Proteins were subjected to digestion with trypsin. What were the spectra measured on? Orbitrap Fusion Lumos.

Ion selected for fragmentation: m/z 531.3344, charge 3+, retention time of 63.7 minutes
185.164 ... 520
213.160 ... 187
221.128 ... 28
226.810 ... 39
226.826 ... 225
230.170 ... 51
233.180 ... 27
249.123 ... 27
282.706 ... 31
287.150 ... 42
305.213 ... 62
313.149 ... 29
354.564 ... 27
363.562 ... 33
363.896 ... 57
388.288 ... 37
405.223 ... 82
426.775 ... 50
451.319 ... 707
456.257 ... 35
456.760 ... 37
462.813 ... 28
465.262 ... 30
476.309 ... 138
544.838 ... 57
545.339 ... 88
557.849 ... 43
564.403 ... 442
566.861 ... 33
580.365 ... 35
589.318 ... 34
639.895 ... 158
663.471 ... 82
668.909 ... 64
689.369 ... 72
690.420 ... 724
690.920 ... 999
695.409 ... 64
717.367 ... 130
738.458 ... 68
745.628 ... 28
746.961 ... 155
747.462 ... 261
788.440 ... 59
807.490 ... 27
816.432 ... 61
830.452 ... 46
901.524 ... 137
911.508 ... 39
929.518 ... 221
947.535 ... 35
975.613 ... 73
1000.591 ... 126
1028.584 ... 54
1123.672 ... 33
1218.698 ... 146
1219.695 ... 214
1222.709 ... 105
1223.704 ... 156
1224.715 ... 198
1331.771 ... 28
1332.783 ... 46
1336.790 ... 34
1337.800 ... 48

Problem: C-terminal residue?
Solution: Lysine [K].

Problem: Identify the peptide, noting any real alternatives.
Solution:
1. VLTFRPSQVLK(+304.21) (0.99)

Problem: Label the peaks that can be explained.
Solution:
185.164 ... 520 a2
213.160 ... 187 b2
221.128 ... 28 int(TF-CO)
226.810 ... 39 ?
226.826 ... 225 ?
230.170 ... 51 ?
233.180 ... 27 ?
249.123 ... 27 int(TF)
282.706 ... 31 y2²⁺
287.150 ... 42 ?
305.213 ... 62 intact tag
313.149 ... 29 int(PSQ)
354.564 ... 27 ?
363.562 ... 33 ?
363.896 ... 57 ?
388.288 ... 37 ?
405.223 ... 82 int(TFR)
426.775 ... 50 ?
451.319 ... 707 y1
456.257 ... 35 b8-H2O²⁺
456.760 ... 37 b8-H2O²⁺ iso1
462.813 ... 28 ?
465.262 ... 30 b8²⁺
476.309 ... 138 ?
544.838 ... 57 ?
545.339 ... 88 ?
557.849 ... 43 y7-NH3²⁺
564.403 ... 442 y2
566.861 ... 33 ?
580.365 ... 35 ?
589.318 ... 34 ?
639.895 ... 158 y8²⁺
663.471 ... 82 y3
668.909 ... 64 ?
689.369 ... 72 ?
690.420 ... 724 y9²⁺
690.920 ... 999 y9²⁺ iso1
695.409 ... 64 ?
717.367 ... 130 ?
738.458 ... 68 ?
745.628 ... 28 ?
746.961 ... 155 y10²⁺
747.462 ... 261 y10²⁺ iso1
788.440 ... 59 ?
807.490 ... 27 ?
816.432 ... 61 ?
830.452 ... 46 ?
901.524 ... 137 a8
911.508 ... 39 b8-H2O
929.518 ... 221 b8
947.535 ... 35 ?
975.613 ... 73 y6
1000.591 ... 126 a9
1028.584 ... 54 b9
1123.672 ... 33 ?
1218.698 ... 146 ?
1219.695 ... 214 ?
1222.709 ... 105 ?
1223.704 ... 156 ?
1224.715 ... 198 ?
1331.771 ... 28 ?
1332.783 ... 46 ?
1336.790 ... 34 ?
1337.800 ... 48 ?